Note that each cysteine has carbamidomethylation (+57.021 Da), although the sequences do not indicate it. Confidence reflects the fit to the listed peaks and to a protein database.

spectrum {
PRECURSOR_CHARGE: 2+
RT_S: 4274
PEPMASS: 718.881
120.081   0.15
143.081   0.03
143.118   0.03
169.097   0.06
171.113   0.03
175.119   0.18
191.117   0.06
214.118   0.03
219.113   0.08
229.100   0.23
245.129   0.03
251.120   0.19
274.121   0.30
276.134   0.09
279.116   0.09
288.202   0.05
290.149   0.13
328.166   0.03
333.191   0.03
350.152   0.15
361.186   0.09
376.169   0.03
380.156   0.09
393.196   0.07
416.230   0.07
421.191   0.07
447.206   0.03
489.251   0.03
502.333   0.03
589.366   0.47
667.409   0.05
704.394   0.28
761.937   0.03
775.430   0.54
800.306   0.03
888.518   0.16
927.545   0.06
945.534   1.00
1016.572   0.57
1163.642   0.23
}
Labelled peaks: 120.081 immonium F | 143.081 b2 | 143.118 internal GL-CO | 171.113 internal GL | 175.119 y1 | 191.117 internal FA-CO | 219.113 internal FA | 251.120 internal MF-CO | 274.121 b3 | 276.134 internal FAG | 279.116 internal MF | 288.202 y2 | 350.152 internal AMF | 393.196 a4 | 421.191 b4 | 502.333 y4 | 589.366 y5 | 704.394 y6 | 775.430 y7 | 888.518 y8 | 945.534 y9 | 1016.572 y10 | 1163.642 y11
Shortlist:
1. AAMFAGLADSTLLR (0.99)
Chemical formula: C63H105N17O19S; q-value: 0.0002; Measured neutral mass: 1435.747 Da

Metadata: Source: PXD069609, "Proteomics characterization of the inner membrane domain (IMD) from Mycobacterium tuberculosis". The sample was sourced from Mycobacterium tuberculosis TBR27. Recorded for this sample: material: inner membrane domain fraction; medium: Middlebrook 7H9 with OADC. The protease here was trypsin. What were the spectra measured on? Q Exactive.